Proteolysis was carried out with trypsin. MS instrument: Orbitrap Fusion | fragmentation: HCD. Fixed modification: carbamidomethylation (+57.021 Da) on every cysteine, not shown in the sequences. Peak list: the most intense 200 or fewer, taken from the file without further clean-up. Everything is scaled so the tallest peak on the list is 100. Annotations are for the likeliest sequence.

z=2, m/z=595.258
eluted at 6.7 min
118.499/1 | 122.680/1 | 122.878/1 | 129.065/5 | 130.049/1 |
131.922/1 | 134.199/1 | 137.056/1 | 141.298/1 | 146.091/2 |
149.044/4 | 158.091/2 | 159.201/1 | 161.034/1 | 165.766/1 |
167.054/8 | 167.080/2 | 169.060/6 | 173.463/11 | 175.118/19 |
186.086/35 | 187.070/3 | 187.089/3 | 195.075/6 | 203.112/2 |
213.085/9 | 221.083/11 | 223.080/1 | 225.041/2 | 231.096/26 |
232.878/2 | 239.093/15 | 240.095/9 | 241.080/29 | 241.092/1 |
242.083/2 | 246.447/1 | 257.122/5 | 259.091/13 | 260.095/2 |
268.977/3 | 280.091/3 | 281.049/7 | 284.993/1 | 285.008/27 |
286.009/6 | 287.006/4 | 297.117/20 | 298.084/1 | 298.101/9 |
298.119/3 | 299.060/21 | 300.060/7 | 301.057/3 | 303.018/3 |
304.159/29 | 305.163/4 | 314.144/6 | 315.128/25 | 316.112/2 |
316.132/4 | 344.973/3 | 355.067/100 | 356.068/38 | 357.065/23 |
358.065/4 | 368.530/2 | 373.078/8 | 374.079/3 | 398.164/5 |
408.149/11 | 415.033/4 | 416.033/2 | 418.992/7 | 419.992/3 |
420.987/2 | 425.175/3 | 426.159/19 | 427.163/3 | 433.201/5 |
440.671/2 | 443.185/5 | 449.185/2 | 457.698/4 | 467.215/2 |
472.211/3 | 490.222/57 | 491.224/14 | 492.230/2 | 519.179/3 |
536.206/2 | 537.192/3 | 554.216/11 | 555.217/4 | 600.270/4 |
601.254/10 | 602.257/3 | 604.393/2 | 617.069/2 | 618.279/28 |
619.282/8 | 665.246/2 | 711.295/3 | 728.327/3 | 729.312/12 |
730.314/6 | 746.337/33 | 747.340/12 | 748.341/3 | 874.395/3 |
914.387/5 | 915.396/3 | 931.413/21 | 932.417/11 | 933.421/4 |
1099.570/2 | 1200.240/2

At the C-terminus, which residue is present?
Residue: arginine (R).

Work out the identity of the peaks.
- 175.118: y1 +R
- 304.159: y2 +E
- 433.201: y3 +E
- 490.222: y4 +G
- 618.279: y5 +Q
- 746.337: y6 +Q
- 874.395: y7 +Q
- 931.413: y8 +G
- 259.091: b2 +EE
- 316.112: b3 +G
- 158.091: y1-NH3
- 472.211: y4-H2O
- 600.270: y5-H2O
- 601.254: y5-NH3
- 728.327: y6-H2O
- 729.312: y6-NH3
- 914.387: y8-NH3
- 457.698: y8-NH3²⁺
- 241.080: b2-H2O
- 298.101: b3-H2O
- 426.159: b4-H2O
- 554.216: b5-H2O
- 231.096: a2
- 169.060: int(EG-H2O)
- 186.086: int(GQ)
- 187.070: int(EG)
- 257.122: int(QQ)
- 297.117: int(EGQ-H2O)
- 314.144: int(GQQ)
- 315.128: int(EGQ)
- 443.185: int(EGQQ)
- 187.089: int(GQ) iso1
- 242.083: b2-H2O iso1
- 260.095: b2 iso1
- 298.119: int(EGQ-H2O) iso1
- 305.163: y2 iso1
- 316.132: int(EGQ) iso1
- 427.163: b4-H2O iso1
- 491.224: y4 iso1
- 492.230: y4 iso2
- 555.217: b5-H2O iso1
- 602.257: y5-NH3 iso1
- 619.282: y5 iso1
- 730.314: y6-NH3 iso1
- 747.340: y6 iso1
- 748.341: y6 iso2
- 915.396: y8-NH3 iso1
- 932.417: y8 iso1
- 933.421: y8 iso2

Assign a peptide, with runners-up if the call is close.
1. EEGQQQGEER	99%